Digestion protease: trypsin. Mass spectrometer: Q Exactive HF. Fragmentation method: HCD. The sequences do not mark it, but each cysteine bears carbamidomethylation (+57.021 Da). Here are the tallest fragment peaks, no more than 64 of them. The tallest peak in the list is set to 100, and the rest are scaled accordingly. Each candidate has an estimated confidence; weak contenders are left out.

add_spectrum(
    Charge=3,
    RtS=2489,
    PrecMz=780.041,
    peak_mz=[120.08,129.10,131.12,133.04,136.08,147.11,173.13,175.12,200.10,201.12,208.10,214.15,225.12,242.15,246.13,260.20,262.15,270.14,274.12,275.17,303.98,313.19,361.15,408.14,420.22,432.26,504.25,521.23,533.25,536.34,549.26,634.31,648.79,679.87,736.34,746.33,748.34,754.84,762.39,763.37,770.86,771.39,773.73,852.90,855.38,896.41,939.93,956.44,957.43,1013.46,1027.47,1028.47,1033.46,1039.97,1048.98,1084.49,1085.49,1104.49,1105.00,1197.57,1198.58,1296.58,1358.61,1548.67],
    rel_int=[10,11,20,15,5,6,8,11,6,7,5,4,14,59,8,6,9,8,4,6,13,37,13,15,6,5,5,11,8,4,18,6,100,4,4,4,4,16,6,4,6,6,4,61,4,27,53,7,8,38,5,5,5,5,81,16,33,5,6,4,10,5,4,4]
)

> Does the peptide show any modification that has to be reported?
Nope.

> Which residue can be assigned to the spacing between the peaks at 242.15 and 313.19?
The separation is 71.04, consistent with alanine (A) at residue mass 71.04.

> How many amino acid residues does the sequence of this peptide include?
Its length is 21 residues.

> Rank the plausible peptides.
{"LQAFSSPVPDPYRSEDESSAR": 0.99}

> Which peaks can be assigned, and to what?
imm F 120.08 | imm Y 136.08 | y1 175.12 | QA internal 200.10 | a2 214.15 | b2-NH3 225.12 | b2 242.15 | b3 313.19 | y4 420.22 | y5 549.26 | b6 634.31 | y11++ 648.79 | y13-NH3++ 746.33 | y13++ 754.84 | y15++ 852.90 | y16++ 896.41 | y17++ 939.93 | y18++ 1013.46 | y19-H2O++ 1039.97 | y19++ 1048.98 | y20-NH3++ 1104.49 | y11 1296.58